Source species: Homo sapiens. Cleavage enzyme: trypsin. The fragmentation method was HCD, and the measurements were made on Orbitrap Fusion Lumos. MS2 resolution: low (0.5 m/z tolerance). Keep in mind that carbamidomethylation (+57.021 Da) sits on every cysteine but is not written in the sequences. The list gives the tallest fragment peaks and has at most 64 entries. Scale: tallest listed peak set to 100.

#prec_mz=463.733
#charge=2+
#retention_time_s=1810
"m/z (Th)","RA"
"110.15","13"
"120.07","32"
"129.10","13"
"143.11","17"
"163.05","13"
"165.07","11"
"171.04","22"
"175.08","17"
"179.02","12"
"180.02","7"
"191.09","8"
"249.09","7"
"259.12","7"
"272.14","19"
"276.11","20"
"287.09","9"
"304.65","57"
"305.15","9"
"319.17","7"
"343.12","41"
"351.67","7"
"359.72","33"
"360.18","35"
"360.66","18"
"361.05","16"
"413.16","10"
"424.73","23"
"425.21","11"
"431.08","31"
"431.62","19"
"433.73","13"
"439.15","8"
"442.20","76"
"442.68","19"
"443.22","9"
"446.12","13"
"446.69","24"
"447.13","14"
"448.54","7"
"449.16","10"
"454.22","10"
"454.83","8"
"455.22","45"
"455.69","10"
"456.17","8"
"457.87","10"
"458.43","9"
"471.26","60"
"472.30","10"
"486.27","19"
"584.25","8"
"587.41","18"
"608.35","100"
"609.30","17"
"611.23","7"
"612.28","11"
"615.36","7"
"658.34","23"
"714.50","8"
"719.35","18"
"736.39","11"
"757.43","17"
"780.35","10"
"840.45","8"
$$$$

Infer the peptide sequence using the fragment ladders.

With a charge of 2+, the precursor at m/z 463.733 amounts to 925.451 Da as a neutral molecule.

y-ion ladder, read starting at the C-terminus, from H2O plus a proton (19.018):
y1 175.08: +156.06 = R
y2 272.14: +97.06 = P
y3 343.12: +70.98 = A
y4 471.26: +128.14 = K/Q
y5 608.35: +137.09 = H
y6 736.39: +128.04 = K/Q
Last y ion to whole peptide (MH+): 190.07 = a stretch of undetermined residues

b series, read from the N-terminus, starting from a proton (1.007):
b? 191.09: +190.08 = a stretch of undetermined residues
b? 319.17: +128.08 = K/Q
b? 584.25: +265.08 = a gap that could be H + K/Q
MH+ minus water minus the last b ion: 324.20 = a stretch of undetermined residues

These steps get as far as [gap 190.08](K/Q)H(K/Q)APR, leaving the gaps open.

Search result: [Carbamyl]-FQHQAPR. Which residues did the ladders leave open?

The gap of 190.08 is [Carbamyl]-F, calculated 190.074.
Whole peptide: calculated 925.452 Da, measured 925.451.

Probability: 85%
Explained peaks: 110.15 immonium H, 120.07 immonium F, 163.05 a1, 175.08 y1, 191.09 b1, 272.14 y2, 304.65 y5++, 319.17 b2, 343.12 y3, 439.15 b3-NH3, 454.83 parent-H2O++, 471.26 y4, 472.30 y4 isotope, 584.25 b4, 608.35 y5, 609.30 y5 isotope, 719.35 y6-NH3, 736.39 y6